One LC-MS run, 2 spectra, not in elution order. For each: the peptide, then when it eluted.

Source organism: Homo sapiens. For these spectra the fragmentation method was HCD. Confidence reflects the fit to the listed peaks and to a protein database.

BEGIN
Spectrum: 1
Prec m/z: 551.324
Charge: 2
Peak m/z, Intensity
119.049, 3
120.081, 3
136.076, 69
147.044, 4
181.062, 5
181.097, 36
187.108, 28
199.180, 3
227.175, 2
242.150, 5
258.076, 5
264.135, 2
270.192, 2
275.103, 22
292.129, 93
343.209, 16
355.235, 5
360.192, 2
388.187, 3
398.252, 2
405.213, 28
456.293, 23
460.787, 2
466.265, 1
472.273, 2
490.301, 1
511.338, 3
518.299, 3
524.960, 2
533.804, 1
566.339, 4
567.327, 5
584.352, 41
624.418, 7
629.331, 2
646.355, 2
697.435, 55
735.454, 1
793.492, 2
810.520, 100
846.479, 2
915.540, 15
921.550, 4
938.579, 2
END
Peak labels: [(187.108, "y2 +PA"), (343.209, "y3 +R"), (456.293, "y4 +L"), (584.352, "y5 +Q"), (697.435, "y6 +L"), (810.520, "y7 +L"), (938.579, "y8 +Q"), (292.129, "b2 +YQ"), (405.213, "b3 +L"), (518.299, "b4 +L"), (646.355, "b5 +Q"), (915.540, "b7 +LR"), (567.327, "y5-NH3"), (793.492, "y7-NH3"), (921.550, "y8-NH3"), (275.103, "b2-NH3"), (388.187, "b3-NH3"), (629.331, "b5-NH3"), (264.135, "a2"), (490.301, "a4"), (199.180, "int. LL-CO"), (227.175, "int. LL"), (242.150, "int. QL"), (270.192, "int. LR"), (355.235, "int. QLL"), (398.252, "int. QLR"), (511.338, "int. LQLR"), (136.076, "immonium Y")]
Likeliest peptide: YQLLQLRPA
Estimated confidence: very strong, 99%
Other candidates: none
Eluted at 45.2 min

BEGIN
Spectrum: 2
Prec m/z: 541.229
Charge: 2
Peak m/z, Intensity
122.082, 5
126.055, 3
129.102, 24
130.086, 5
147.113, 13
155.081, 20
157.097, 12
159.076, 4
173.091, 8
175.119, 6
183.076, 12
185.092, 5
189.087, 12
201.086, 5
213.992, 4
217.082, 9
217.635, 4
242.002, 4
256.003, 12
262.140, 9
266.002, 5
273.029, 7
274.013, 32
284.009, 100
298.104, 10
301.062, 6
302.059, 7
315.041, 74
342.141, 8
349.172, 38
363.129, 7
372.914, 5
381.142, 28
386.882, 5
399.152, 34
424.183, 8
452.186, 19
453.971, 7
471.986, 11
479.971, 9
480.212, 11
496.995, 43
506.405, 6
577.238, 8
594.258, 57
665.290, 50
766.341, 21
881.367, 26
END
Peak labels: [(147.113, "y1 +K"), (262.140, "y2 +D"), (349.172, "y3 +S"), (480.212, "y4 +M"), (594.258, "y5 +N"), (665.290, "y6 +A"), (766.341, "y7 +T"), (881.367, "y8 +D"), (201.086, "b2 +EA"), (129.102, "y1-H2O"), (130.086, "y1-NH3"), (183.076, "b2-H2O"), (298.104, "b3-H2O"), (399.152, "b4-H2O"), (173.091, "a2")]
Likeliest peptide: EADTANMSDK
Estimated confidence: strong, 90%
Other candidates: none
Eluted at 20.7 min